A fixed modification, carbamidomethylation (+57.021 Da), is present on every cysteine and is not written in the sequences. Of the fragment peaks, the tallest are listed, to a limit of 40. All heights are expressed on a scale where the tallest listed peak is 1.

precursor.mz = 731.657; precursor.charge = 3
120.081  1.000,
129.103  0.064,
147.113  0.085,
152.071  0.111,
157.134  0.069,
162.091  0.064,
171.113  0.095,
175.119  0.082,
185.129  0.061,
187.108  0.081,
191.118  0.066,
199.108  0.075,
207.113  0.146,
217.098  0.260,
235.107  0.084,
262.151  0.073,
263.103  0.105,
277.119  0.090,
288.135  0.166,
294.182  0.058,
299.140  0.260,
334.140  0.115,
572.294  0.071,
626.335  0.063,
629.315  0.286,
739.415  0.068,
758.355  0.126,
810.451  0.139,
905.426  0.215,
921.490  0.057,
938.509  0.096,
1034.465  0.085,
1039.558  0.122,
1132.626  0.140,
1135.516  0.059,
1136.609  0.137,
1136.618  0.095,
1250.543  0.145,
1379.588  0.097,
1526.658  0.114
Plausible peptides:
1) FSAFDVFEDTEFEGPHYR (99%)
Modifications: none | Monoisotopic mass: 2191.9487 Da | Explained intensity: 61% | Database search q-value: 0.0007 | Neutral mass: 2191.949 Da
Assigned peaks: {"120.081": "immonium F", "175.119": "y1", "207.113": "a2", "217.098": "b2-H2O", "235.107": "b2", "263.103": "internal-FD", "277.119": "internal-FE", "288.135": "b3-H2O", "334.140": "internal-AFD", "572.294": "y4", "629.315": "y5", "758.355": "y6", "905.426": "y7", "1034.465": "y8", "1135.516": "y9", "1250.543": "y10", "1379.588": "y11", "1526.658": "y12"}

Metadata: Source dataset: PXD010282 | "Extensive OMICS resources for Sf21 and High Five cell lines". Species in the dataset: Spodoptera frugiperda and Trichoplusia ni. Sample details: strain: Sf21; material: cells; extract: tryptic peptides, high pH reversed-phase prefractionated; method: MaxQuant Andromeda peak list, HCD FTMS. Protease: trypsin. Fragments with a clear isotope pattern were recalculated as singly charged ions.